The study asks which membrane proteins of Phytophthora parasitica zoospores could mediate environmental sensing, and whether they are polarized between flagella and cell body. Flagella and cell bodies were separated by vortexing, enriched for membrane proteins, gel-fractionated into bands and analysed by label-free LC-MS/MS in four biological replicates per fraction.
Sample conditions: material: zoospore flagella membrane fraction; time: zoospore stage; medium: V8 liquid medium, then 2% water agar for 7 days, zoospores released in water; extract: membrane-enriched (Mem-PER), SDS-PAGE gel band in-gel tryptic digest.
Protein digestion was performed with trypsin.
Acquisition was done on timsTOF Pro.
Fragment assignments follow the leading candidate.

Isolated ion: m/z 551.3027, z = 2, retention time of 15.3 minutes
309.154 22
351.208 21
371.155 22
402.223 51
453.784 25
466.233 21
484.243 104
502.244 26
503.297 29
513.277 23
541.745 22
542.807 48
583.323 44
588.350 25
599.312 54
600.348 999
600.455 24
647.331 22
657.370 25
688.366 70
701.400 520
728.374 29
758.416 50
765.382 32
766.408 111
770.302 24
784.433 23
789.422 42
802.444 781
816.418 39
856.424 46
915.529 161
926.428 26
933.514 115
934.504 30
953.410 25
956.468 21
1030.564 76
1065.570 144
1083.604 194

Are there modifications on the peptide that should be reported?
The answer is no.

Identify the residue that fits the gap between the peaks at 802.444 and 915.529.
The distance between the peaks is 113.085, which fits the residue mass of leucine or isoleucine (L/I), 113.084.

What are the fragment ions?
y4 (503.297), y5 (600.348), y6 (701.400), y7 (802.444), y8 (915.529), b5 (502.244), b6 (599.312), y5-NH3 (583.323), y7-H2O (784.433), b5-H2O (484.243)

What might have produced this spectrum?
GELTTPTNIR (prob. 99%)

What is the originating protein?
glucan endo-1,3-beta-D-glucosidase (AM588_10001488, A0A0W8CTX1), residues 326 to 335 (other genes whose proteins hold it: 3).

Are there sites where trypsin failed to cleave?
Zero missed sites.